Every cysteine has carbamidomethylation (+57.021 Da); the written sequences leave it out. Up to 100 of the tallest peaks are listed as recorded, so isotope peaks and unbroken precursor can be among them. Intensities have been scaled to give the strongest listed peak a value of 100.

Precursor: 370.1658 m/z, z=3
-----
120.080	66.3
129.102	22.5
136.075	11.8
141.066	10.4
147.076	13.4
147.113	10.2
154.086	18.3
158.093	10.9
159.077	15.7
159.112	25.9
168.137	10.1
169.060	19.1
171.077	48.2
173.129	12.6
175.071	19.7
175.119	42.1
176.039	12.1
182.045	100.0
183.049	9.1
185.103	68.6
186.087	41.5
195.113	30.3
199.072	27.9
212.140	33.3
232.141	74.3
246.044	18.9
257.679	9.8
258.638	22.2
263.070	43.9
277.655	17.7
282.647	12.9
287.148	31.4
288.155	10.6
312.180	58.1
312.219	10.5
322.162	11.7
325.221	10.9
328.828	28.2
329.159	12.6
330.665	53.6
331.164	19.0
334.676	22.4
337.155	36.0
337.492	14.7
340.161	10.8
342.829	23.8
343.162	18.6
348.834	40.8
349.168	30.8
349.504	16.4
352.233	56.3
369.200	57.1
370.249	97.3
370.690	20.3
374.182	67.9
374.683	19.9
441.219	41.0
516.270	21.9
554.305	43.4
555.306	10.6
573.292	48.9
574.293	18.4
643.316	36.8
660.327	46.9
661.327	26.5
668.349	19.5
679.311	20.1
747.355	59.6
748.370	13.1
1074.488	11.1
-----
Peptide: DM[Oxidation]VSSGFHGR (99%)
Molecular formula: C45H69N15O16S; Error: -1.1 ppm; Cleavages seen: 8 of 9; Protein match: Trifunctional enzyme subunit alpha, mitochondrial (RvY_16935-1, A0A1D1W0A0); Taxon: Ramazzottius varieornatus; Precursor neutral mass: 1107.476 Da; Residues whose order the peaks leave open: D1-M2
Assigned peaks: imm F (120.080); y1-NH3 (158.093); y1 (175.119); y3++ (185.103); b2-CH4SO (199.072); y2 (232.141); y4++ (258.638); b2 (263.070); y5++ (287.148); y6++ (330.665); internal VSSG (331.164); prec-CH4SO+++ (348.834); prec-CH4SO+++ isotope (349.168); prec-CH4SO+++ 2nd isotope (349.504); y7++ (374.182); y7++ isotope (374.683); y4 (516.270); y5 (573.292); y5 isotope (574.293); y6 (660.327); y6 isotope (661.327); y7 (747.355)

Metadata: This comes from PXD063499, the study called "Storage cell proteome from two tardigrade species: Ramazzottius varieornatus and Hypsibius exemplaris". Organisms in this study: Ramazzottius varieornatus and Hypsibius exemplaris. Experimental condition: material: storage cells; treatment: starved 48 h. Digestion was done with trypsin. Measured on Orbitrap Exploris 480 (HCD).